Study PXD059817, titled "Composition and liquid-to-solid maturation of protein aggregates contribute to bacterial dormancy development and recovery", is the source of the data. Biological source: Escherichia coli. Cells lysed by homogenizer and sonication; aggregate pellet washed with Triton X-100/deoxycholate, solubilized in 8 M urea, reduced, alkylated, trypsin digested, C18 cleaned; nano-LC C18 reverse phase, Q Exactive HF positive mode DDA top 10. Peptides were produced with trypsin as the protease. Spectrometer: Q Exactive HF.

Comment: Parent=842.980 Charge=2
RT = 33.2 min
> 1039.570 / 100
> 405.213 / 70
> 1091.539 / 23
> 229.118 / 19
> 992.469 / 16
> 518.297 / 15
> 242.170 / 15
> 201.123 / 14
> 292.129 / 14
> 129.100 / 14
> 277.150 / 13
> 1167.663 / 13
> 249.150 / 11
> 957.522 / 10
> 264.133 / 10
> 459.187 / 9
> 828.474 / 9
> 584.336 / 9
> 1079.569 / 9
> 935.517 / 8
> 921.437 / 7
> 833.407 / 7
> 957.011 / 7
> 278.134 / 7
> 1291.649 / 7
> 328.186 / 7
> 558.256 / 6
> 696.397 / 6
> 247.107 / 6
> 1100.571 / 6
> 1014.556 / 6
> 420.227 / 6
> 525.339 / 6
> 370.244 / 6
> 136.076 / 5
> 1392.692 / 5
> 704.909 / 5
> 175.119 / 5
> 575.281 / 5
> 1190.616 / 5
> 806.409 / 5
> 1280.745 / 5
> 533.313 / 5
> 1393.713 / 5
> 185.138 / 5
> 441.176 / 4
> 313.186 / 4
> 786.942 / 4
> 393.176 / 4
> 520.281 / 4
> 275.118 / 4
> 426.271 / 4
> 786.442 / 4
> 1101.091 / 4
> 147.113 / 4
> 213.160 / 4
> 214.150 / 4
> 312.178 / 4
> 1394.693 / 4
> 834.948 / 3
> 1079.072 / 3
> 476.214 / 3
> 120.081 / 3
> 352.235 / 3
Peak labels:
mz,ion
1039.570,y(9)+
405.213,b(3)+
518.297,b(4)+
1167.663,y(10)+
828.474,y(7)+
584.336,y(10)++
696.397,y(12)-NH3++
370.244,internal QLK
136.076,immonium Y
704.909,y(12)++
175.119,y(1)+
1280.745,y(11)+
786.942,y(13)++ iso1
786.442,y(13)++
213.160,internal VL
ID: IYQLKPNPAVLIC(+57.02)R
Probability: 0.99
Other candidates: none in contention
Modified residues: carbamidomethylation on C13
Formula: C77H129N21O19S
Theoretical neutral mass: 1683.9494 Da
Intensity explained: 42%
Backbone bonds with an ion: 7 of 13
Protein's organism: Escherichia coli
Measured neutral mass: 1683.945 Da
Likely co-fragmented peptide: QYTTVVADTGDIAAMK (2+, m/z 842.41): y(1)+ 147.113, b(2)+ 292.129, b(3)+ 393.176, y(4)+ 420.227, y(5)+ 533.313, y(8)+ 806.409, y(9)+ 921.437, y(10)+ 992.469, y(11)+ 1091.539, y(13)+ 1291.649